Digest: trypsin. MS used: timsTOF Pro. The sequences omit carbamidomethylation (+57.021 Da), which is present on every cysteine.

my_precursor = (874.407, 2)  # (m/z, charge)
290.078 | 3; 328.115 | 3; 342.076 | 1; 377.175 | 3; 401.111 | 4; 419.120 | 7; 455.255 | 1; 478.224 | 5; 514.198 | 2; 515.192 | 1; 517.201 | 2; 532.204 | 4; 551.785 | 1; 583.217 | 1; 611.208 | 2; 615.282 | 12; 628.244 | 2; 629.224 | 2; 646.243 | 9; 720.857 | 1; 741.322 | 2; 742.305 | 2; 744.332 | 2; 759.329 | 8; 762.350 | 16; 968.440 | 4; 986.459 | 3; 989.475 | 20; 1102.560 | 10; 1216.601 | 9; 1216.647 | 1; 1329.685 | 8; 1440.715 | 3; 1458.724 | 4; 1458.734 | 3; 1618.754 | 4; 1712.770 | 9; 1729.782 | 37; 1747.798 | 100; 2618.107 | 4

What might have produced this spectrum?
ECELNINIFHTSDR
Posterior probability: 99%
Close rivals: none found

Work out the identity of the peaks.
* 290.078 = b2
* 377.175 = y3
* 401.111 = b3-H2O
* 419.120 = b3
* 478.224 = y4
* 514.198 = b4-H2O
* 532.204 = b4
* 551.785 = y9^2
* 615.282 = y5
* 628.244 = b5-H2O
* 629.224 = b5-NH3
* 646.243 = b5
* 720.857 = y12-H2O^2
* 741.322 = b6-H2O
* 742.305 = b6-NH3
* 744.332 = y6-H2O
* 759.329 = b6
* 762.350 = y6
* 968.440 = b8-H2O
* 986.459 = b8
* 989.475 = y8
* 1102.560 = y9
* 1216.601 = y10
* 1329.685 = y11
* 1440.715 = y12-H2O
* 1458.734 = y12
* 1618.754 = y13
* 1747.798 = parent

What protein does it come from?
SUEL-type lectin domain-containing protein (LOC116040851, A0A8D0CRE0, Sander lucioperca), residues 90 to 103.

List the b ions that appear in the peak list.
b2, b3, b4, b5, b6 and b8.

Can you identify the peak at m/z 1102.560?
m/z 1102.560 is labelled y9, which refers to the last 9 residues (INIFHTSDR), charge 1+.

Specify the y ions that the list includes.
y3, y4, y5, y6, y8, y9, y10, y11, y12 and y13.